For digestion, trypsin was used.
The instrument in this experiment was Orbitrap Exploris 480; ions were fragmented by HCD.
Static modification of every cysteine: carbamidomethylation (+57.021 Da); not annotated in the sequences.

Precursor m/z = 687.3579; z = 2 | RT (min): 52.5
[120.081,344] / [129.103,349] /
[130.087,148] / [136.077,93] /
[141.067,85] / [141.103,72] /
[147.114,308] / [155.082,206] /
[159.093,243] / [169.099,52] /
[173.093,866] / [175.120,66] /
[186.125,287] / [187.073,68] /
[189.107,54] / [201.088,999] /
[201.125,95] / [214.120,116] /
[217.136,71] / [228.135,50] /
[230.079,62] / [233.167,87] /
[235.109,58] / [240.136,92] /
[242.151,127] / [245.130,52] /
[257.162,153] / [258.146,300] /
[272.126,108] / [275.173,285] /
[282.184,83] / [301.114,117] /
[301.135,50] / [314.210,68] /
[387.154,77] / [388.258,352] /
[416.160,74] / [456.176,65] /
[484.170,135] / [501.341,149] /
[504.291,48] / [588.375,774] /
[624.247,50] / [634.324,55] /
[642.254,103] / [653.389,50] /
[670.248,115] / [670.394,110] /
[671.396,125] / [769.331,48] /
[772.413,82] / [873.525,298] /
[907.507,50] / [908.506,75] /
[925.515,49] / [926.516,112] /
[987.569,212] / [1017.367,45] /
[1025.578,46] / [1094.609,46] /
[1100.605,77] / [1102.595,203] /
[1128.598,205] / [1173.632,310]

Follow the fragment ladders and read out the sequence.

The neutral mass of the precursor (m/z 687.3579, 2+) is 1372.701 Da.

We read the y series from the C-terminus, starting from water plus a proton (19.018):
y1 147.114: +128.096 = K
y2 275.173: +128.059 = Q
y3 388.258: +113.085 = L/I
y4 501.341: +113.083 = L/I
y5 588.375: +87.034 = S
y7 873.525: +285.150 = a gap that fits E + R, or V + W (order open)
y8 987.569: +114.044 = N
y9 1102.595: +115.026 = D
y10 1173.632: +71.037 = A
The last y ion falls 200.08 short of MH+, which corresponds to a gap that fits A + E (order open)

b series, reading in from the N-terminus, initial value a proton (1.007):
b2 201.088: +200.081 = a gap that fits A + E (order open)
b3 272.126: +71.038 = A
b4 387.154: +115.028 = D

That gives <gap 200.081>ADN<gap 285.150>SLLQK; these steps do not settle the rest. Mass does not tell L from I, so L stands for either.

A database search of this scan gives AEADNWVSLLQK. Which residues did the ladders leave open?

200.081 = AE (calculated 200.080)
285.150 = WV (calculated 285.148)
Total: 1372.699 Da calculated, 1372.701 Da from the precursor.

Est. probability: 0.99
Assigned peaks:
y1: 147.114
y2: 275.173
y3: 388.258
y4: 501.341
y5: 588.375
y7: 873.525
y8: 987.569
y9: 1102.595
y10: 1173.632
b2: 201.088
b3: 272.126
b4: 387.154
y1-H2O: 129.103
y1-NH3: 130.087
y2-H2O: 257.162
y2-NH3: 258.146
b5-NH3: 484.170
b6-NH3: 670.248
a2: 173.093
int(AD): 187.073
int(SL): 201.125
int(DN): 230.079
int(LQ): 242.151
int(ADN): 301.114
int(SLL): 314.210
int(DNW): 416.160
imm W: 159.093